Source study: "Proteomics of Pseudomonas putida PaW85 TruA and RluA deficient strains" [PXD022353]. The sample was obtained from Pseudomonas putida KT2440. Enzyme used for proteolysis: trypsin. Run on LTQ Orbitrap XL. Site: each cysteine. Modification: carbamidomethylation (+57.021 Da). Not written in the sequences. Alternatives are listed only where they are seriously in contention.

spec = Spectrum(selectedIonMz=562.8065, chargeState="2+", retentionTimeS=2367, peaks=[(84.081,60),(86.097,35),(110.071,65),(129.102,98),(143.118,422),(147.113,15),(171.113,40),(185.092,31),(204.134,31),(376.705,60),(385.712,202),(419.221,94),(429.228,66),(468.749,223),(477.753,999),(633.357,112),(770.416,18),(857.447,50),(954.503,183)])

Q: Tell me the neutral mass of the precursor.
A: 1123.598 Da, found by subtracting 1.00728 from the m/z and multiplying the difference by 2.

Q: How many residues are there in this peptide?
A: Peptide length = 11 residues.

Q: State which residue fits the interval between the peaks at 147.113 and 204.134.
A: A residue mass of 57.021, that of glycine (G), matches the observed gap of 57.021.

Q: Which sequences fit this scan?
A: GIPSHTISQGK
Confidence in the match: 0.99
Lower-ranked matches: none

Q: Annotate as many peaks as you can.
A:
ion	m/z
K-NH3 immonium	84.081
L/I immonium	86.097
H immonium	110.071
y1-H2O	129.102
a2	143.118
y1	147.113
b2	171.113
internal PS	185.092
y2	204.134
y7-H2O 2+	376.705
y7 2+	385.712
y4	419.221
y8 2+	429.228
y9-H2O 2+	468.749
y9 2+	477.753
y6	633.357
y7	770.416
y8	857.447
y9	954.503

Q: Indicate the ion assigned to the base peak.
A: m/z 477.753, ion y9 2+, the last 9 residues (PSHTISQGK), charge 2+.

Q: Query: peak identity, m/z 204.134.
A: That peak, m/z 204.134, is y2: the last 2 residues (GK), charge 1+.

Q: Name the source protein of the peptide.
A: D-hydantoinase/dihydropyrimidinase (pydB, A0A140FWK2), residues 425 to 435.

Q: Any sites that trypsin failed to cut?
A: None present.